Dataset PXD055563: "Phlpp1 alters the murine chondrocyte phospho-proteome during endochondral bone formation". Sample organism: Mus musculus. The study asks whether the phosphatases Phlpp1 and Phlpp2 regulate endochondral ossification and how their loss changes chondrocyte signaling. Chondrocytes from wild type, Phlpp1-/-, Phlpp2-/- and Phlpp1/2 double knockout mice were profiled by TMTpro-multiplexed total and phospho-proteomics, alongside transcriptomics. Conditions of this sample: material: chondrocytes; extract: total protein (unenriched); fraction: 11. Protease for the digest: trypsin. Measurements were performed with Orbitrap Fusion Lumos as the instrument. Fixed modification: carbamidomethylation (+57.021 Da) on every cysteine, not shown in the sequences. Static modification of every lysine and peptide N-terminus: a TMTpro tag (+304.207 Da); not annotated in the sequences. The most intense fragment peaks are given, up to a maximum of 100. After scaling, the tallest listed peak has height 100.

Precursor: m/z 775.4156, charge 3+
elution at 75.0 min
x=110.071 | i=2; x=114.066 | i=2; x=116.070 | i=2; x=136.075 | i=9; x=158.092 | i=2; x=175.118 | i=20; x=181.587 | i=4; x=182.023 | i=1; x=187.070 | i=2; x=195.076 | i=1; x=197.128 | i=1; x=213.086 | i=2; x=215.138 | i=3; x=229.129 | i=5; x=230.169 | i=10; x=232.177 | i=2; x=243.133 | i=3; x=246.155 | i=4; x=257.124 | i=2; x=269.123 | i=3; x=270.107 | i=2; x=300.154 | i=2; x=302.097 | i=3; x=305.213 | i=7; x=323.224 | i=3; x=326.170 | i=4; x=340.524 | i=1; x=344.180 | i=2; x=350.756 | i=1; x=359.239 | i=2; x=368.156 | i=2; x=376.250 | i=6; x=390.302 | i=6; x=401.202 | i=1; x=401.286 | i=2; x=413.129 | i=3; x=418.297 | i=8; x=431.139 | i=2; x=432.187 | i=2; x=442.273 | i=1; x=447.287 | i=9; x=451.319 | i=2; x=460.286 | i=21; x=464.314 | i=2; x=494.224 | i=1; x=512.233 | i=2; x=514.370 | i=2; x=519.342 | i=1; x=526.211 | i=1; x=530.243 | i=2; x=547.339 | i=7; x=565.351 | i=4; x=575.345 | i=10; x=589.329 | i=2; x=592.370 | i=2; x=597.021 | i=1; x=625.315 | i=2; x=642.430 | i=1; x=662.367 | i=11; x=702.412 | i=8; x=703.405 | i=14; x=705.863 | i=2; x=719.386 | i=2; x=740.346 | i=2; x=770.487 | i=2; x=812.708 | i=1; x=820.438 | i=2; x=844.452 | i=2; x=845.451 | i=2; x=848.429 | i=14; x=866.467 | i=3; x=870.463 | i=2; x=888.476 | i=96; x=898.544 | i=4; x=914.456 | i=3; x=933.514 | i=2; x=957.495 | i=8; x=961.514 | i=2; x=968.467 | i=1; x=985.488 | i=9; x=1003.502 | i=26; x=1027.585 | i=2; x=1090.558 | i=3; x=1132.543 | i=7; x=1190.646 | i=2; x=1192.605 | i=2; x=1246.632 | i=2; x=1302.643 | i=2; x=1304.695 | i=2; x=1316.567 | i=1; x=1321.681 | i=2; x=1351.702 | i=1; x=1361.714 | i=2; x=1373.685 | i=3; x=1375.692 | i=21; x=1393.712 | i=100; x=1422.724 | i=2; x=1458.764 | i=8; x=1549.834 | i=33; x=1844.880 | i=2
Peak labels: y1 +R at 175.118; y3 +LI at 401.286; y4 +I at 514.370; y5 +Q at 642.430; y6 +Q at 770.487; y7 +Q at 898.544; y8 +E at 1027.585; y9 +Y at 1190.646; y10 +N at 1304.695; y11 +G at 1361.714; y12 +P at 1458.764; b1 +A at 376.250; b2 +A at 447.287; b3 +Q at 575.345; b4 +Q at 703.405; b5 +Y at 866.467; y1-NH3 at 158.092; internal PGN at 269.123; internal YPGN at 432.187; imm Y at 136.075; tag ion at 305.213
Leading candidate: AAQQYPGNYEQQQILIR (prob. 99%)
Molecular formula: C97[13C]7H163N27[15N]2O31
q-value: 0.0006
Organism: Mus musculus
Termini: one end was not made by the enzyme
Order not fixed by the main ion series: none